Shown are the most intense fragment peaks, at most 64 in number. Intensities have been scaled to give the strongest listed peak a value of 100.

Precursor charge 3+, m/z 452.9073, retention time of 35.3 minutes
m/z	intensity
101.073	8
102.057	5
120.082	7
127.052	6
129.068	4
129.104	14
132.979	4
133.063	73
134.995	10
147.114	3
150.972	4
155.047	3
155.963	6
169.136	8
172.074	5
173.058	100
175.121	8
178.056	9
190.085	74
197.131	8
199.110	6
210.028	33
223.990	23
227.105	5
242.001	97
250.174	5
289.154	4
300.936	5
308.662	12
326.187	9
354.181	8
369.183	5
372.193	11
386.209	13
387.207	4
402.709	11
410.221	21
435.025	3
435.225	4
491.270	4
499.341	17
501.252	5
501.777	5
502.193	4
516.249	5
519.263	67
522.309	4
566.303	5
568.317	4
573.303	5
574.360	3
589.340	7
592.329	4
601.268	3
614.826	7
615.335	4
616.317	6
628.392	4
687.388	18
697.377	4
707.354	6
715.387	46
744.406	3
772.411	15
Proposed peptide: GAPEGW(diox)VEPVKR
Match probability: 0.40
Precursor neutral mass: 1355.700 Da
Peaks accounted for:
175.121	y1
499.341	y4
250.174	y4²⁺
628.392	y5
501.777	y8²⁺
566.303	y9²⁺
614.826	y10²⁺
410.221	y10³⁺
129.068	b2
101.073	a2
102.057	imm E

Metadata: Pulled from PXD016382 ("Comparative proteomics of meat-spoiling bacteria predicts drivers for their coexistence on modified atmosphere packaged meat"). Conditions of this sample: material: bacterial cells; medium: meat simulation medium; time: exponential growth phase. The digesting enzyme was trypsin. Instrument = Q Exactive HF-X; fragmentation = HCD.